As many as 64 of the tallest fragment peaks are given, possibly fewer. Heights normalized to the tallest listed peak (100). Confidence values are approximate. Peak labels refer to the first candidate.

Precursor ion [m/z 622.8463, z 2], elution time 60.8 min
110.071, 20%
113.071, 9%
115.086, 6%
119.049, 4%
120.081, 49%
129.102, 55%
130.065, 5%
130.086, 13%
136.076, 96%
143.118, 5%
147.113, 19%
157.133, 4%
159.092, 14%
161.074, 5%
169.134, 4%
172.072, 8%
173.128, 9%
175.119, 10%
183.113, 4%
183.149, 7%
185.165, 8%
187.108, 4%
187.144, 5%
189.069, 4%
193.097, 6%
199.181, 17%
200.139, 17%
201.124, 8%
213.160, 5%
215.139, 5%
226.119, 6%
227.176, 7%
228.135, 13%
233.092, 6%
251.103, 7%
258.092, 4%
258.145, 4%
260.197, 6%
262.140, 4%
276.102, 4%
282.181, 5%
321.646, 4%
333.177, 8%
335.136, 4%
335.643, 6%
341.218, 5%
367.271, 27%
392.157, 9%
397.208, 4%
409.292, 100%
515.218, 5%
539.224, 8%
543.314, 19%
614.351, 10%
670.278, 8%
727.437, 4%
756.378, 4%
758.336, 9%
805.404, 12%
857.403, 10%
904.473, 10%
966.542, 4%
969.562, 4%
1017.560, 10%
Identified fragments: 175.119 [y1], 200.139 [a2], 228.135 [b2], 341.218 [b3], 805.404 [y7], 904.473 [y8], 1017.560 [y9]
Suggested sequence: NILVTITEEGR, 75%; or LLNVNTDSLQK, 5%
More than one peptide fits the precursor and some of the fragments.
Observed mass: 1243.678 Da

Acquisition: The digestion used trypsin. Instrument = Orbitrap Exploris 480; fragmentation = HCD.